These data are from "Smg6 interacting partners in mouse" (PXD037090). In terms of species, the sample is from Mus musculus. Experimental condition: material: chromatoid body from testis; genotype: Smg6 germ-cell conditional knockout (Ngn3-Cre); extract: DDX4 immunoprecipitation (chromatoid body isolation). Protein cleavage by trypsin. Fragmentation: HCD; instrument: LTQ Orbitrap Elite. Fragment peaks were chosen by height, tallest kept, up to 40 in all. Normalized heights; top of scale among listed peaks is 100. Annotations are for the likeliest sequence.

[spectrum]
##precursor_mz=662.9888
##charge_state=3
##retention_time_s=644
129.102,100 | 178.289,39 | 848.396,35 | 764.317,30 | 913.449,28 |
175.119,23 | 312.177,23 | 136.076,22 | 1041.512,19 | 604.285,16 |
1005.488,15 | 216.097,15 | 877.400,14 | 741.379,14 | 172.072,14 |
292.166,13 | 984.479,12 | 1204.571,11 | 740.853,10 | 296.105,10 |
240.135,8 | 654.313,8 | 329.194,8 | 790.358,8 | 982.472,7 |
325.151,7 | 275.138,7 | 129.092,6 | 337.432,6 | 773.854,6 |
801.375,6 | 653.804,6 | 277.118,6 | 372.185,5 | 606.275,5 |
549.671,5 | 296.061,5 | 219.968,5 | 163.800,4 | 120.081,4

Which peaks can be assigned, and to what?
y1 at 175.119, y2 at 312.177, y4 at 604.285, y5 at 764.317, y6 at 877.400, y7 at 1005.488, y9 at 1204.571, y11^2 at 740.853, y13^2 at 848.396, b2 at 292.166, b5 at 654.313, b8 at 982.472, b2-NH3 at 275.138, int. SQ at 216.097, int. FE at 277.118, immonium F at 120.081, immonium Y at 136.076

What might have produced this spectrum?
YKSQFEAQKIC[Carbamidomethyl]YEHR
Est. probability: 0.99
Another precursor seems to contribute: GGGLGQGVQGDAGPR, 2+, precursor 663.33. Ions: b3 at 172.072, y3 at 329.194, y10 at 984.479, y11 at 1041.512